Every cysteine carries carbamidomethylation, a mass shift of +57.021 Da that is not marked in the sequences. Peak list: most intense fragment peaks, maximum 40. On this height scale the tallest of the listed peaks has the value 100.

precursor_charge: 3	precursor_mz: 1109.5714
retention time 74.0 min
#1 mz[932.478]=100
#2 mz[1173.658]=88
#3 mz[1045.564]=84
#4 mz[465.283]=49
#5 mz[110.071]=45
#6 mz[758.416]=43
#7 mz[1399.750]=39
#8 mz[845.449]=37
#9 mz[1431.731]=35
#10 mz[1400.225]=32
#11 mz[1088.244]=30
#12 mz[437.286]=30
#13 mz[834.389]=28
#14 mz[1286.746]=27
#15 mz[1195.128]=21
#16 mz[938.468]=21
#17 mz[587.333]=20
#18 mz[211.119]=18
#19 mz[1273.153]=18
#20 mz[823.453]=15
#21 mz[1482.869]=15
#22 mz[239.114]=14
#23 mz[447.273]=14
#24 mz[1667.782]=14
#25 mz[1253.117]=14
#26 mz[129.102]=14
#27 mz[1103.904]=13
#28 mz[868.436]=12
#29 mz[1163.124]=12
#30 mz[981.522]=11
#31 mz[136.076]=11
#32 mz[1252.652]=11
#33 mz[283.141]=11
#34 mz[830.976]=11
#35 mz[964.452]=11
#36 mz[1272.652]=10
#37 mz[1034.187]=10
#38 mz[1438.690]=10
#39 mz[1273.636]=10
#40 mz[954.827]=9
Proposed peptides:
1) IITHPNFN[+0.9840]GNTLDNDIM[+15.9949]LIKLSSPATLNSR - probable, 90%
Modified residues: deamidation on N8 and oxidation on M17
Chemical formula: C144H236N40O48S
Theoretical neutral mass: 3325.6976 Da
Bond coverage: 13 of 29
Protein's organism: Sus scrofa
Precursor neutral mass: 3325.692 Da
Order not shown by the fragments: T3-H4, P5-F7, G9-D13, N14-D15, I16-M17, P24-R30
Peak annotations:
#1 mz[932.478]=100 (y9)
#2 mz[1173.658]=88 (y11)
#3 mz[1045.564]=84 (y10)
#4 mz[465.283]=49 (b4)
#5 mz[110.071]=45 (immonium H)
#6 mz[758.416]=43 (y7)
#7 mz[1399.750]=39 (unknown)
#8 mz[845.449]=37 (y8)
#9 mz[1431.731]=35 (y26^2)
#10 mz[1400.225]=32 (unknown)
#11 mz[1088.244]=30 (precursor-CH4SO^3)
#12 mz[437.286]=30 (a4)
#13 mz[834.389]=28 (b15^2)
#14 mz[1286.746]=27 (y12)
#15 mz[1195.128]=21 (y22^2)
#16 mz[938.468]=21 (b8)
#17 mz[587.333]=20 (y11^2)
#18 mz[211.119]=18 (internal-TH-CO)
#19 mz[1273.153]=18 (unknown)
#20 mz[823.453]=15 (b7)
#21 mz[1482.869]=15 (y14-CH4SO)
#22 mz[239.114]=14 (internal-TH)
#23 mz[447.273]=14 (b4-H2O)
#24 mz[1667.782]=14 (b15)
#25 mz[1253.117]=14 (unknown)
#26 mz[129.102]=14 (unknown)
#27 mz[1103.904]=13 (precursor-NH3^3)
#28 mz[868.436]=12 (unknown)
#29 mz[1163.124]=12 (y22-CH4SO^2)
#30 mz[981.522]=11 (unknown)
#31 mz[136.076]=11 (unknown)
#32 mz[1252.652]=11 (y23^2)
#33 mz[283.141]=11 (unknown)
#34 mz[830.976]=11 (unknown)
#35 mz[964.452]=11 (b17^2)
#36 mz[1272.652]=10 (unknown)
#37 mz[1034.187]=10 (y28^3)
#38 mz[1438.690]=10 (b13)
#39 mz[1273.636]=10 (unknown)
#40 mz[954.827]=9 (unknown)

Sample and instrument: Organism(s): Homo sapiens. Kidney biopsies from children and adults with idiopathic nephrotic syndrome, classified as minimal change disease or focal segmental glomerulosclerosis across three age groups, were laser-microdissected into glomeruli and tubulointerstitium and analysed by label-free proteomics. The aim was to find proteomic patterns related to histological pattern and age. Recorded for this sample: material: laser-microdissected kidney biopsy tissue (FFPE); clinical group: idiopathic nephrotic syndrome. Protease for the digest: trypsin. Acquisition details: instrument Orbitrap Exploris 480, fragmentation HCD.